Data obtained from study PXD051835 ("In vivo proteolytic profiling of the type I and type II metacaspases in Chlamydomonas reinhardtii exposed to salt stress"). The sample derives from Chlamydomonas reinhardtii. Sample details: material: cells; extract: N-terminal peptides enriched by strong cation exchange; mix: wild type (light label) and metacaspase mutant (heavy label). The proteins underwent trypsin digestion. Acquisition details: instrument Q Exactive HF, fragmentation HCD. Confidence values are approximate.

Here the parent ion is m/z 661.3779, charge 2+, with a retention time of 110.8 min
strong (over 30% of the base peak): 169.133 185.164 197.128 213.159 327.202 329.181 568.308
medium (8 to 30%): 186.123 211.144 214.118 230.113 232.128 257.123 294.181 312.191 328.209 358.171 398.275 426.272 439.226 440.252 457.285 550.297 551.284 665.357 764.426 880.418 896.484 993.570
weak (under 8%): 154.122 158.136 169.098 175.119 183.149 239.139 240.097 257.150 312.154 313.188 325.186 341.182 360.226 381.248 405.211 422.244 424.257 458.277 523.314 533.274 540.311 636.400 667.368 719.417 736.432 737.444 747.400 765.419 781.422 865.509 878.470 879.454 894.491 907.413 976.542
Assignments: 232.128: y2; 329.181: y3; 896.484: y8; 213.159: b2; 327.202: b3; 426.272: b4; 523.314: b5; 636.400: b6; 737.444: b7; 865.509: b8; 993.570: b9; 214.118: y2-H2O; 312.154: y3-NH3; 439.226: y4-H2O; 781.422: y7-H2O; 878.470: y8-H2O; 879.454: y8-NH3; 976.542: b9-NH3; 185.164: a2; 398.275: a4; 169.133: internal-VP-CO; 183.149: internal-PL-CO; 197.128: internal-VP; 211.144: internal-PL; 230.113: internal-TQ; 257.123: internal-QQ; 294.181: internal-PLT-H2O; 312.191: internal-PLT; 313.188: internal-VNV; 325.186: internal-QPV; 358.171: internal-TQQ; 424.257: internal-NVPL; 440.252: internal-PLTQ; 568.308: internal-PLTQQ; 665.357: internal-PLTQQP
Suggested sequence: LVNVPLTQQPVN
Confidence: confident
Mods: none
Chemical formula: C59H100N16O18
Error: +0.8 ppm
Matched intensity: 78%
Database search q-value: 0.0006
From protein: Uncharacterized protein (CHLRE_06g278221v5, A0A2K3DP79)
Location: 901-912
Species: Chlamydomonas reinhardtii
Order not shown by the fragments: L1-V2, V11-N12